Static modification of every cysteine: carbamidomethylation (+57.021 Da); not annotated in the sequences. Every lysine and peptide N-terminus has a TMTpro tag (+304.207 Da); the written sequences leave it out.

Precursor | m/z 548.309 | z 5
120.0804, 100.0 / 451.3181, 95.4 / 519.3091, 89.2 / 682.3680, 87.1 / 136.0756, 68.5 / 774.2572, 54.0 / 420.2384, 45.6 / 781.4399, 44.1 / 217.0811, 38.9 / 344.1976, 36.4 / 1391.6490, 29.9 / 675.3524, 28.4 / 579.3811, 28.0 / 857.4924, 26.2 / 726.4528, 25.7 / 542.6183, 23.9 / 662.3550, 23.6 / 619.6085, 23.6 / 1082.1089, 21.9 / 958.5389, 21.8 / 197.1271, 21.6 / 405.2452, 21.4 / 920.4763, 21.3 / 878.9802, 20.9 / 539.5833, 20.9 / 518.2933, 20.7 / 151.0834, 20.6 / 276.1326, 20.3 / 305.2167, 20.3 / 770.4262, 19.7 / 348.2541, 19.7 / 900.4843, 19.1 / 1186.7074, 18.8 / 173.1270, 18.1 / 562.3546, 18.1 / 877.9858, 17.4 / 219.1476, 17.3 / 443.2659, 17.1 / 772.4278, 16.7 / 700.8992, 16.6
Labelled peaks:
* 451.3181 = y1
* 579.3811 = y2
* 726.4528 = y3
* 857.4924 = y4
* 958.5389 = y5
* 700.8992 = y9 2+
* 878.9802 = y12 2+
* 420.2384 = b1
* 519.3091 = b2
* 682.3680 = b3
* 781.4399 = b4
* 562.3546 = y2-NH3
* 197.1271 = PV internal
* 217.0811 = TD internal
* 276.1326 = FQ internal
* 344.1976 = PVF internal
* 443.2659 = PVFV internal
* 675.3524 = PVFVTM internal
* 120.0804 = imm(F)
* 136.0756 = imm(Y)
* 305.2167 = cleaved tag
Best candidate: DVYVVTDQIPVFVTMFQK
Confidence: confident
Formula: C116[13C]14H203N23[15N]4O34S; Theoretical neutral mass: 2736.5058 Da; Bond coverage: 11 of 17; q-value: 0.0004; Organism: Homo sapiens; Observed mass: 2736.509 Da

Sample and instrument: This one is from Homo sapiens. Conditions of this sample: run type: fraction series; material: spinal cord tissue; extract: high-pH reversed-phase peptide fraction; fraction: 28. Cleaved with trypsin. Fragment spectra were generated by HCD and measured on Orbitrap Astral.